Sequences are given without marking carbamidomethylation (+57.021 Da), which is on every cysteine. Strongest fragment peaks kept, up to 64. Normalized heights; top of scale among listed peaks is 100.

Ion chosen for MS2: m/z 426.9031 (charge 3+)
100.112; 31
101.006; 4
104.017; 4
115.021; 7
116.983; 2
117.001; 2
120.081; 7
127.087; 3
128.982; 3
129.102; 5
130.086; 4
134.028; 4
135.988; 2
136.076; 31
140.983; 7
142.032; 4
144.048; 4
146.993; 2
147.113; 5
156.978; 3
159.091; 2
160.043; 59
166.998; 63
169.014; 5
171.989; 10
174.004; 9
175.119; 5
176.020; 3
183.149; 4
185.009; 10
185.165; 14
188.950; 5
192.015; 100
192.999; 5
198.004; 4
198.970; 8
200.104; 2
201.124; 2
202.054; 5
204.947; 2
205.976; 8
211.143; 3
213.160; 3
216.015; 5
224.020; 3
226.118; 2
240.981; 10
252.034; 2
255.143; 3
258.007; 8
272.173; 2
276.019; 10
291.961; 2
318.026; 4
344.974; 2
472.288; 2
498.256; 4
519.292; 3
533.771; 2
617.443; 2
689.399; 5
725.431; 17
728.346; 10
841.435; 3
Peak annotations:
ion	m/z
a2	185.17
y5	728.35
y1	175.12
y3	498.26
y6	841.44
b2	213.16
immonium W	159.09
y9^2	533.77
Hits:
1. LVAGPLTEHWR	probable
Molecular formula: C59H91N17O15
Calculated mass: 1277.6881 Da
Matched intensity: 8%
Backbone bonds with an ion: 5 of 10
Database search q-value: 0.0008
Observed mass: 1277.687 Da

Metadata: Digestion of the proteins employed trypsin. Measured on Orbitrap Fusion. Note that fragments of known charge are reported as if singly charged.